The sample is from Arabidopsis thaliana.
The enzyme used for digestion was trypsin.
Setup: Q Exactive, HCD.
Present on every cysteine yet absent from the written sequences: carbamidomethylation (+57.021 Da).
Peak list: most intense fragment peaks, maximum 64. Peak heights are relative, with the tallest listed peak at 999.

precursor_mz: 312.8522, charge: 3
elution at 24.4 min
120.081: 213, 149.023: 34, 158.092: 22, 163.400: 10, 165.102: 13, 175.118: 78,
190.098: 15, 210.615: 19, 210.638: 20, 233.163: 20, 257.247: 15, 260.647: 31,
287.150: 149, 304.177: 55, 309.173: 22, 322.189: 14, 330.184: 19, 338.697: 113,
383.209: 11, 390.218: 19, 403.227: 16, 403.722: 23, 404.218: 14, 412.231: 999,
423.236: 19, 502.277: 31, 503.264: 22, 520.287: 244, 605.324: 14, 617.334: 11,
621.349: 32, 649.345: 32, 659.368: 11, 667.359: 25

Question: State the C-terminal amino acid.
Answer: R (arginine).

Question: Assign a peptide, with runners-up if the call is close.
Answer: LFRPTFR
P(correct): 0.99

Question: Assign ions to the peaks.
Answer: 175.118 = y1, 322.189 = y2, 423.236 = y3, 520.287 = y4, 260.647 = y4^2+, 338.697 = y5^2+, 412.231 = y6^2+, 158.092 = y1-NH3, 304.177 = y2-H2O, 502.277 = y4-H2O, 503.264 = y4-NH3, 659.368 = y5-NH3, 330.184 = y5-NH3^2+, 403.227 = y6-H2O^2+, 403.722 = y6-NH3^2+, 233.163 = a2, 120.081 = immonium F

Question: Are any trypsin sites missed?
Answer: Missed cleavages: none.

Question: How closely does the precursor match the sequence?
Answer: m/z (calc) = 312.8520; error = +0.7 ppm.

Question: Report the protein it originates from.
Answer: Serine/threonine-protein kinase STN7, chloroplastic (STN7, Q9S713), residues 124 to 130; it is shared, with other genes numbering 1.

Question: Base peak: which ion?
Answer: Ion y6^2+ is the peak at m/z 412.231: the last 6 residues (FRPTFR), charge 2+.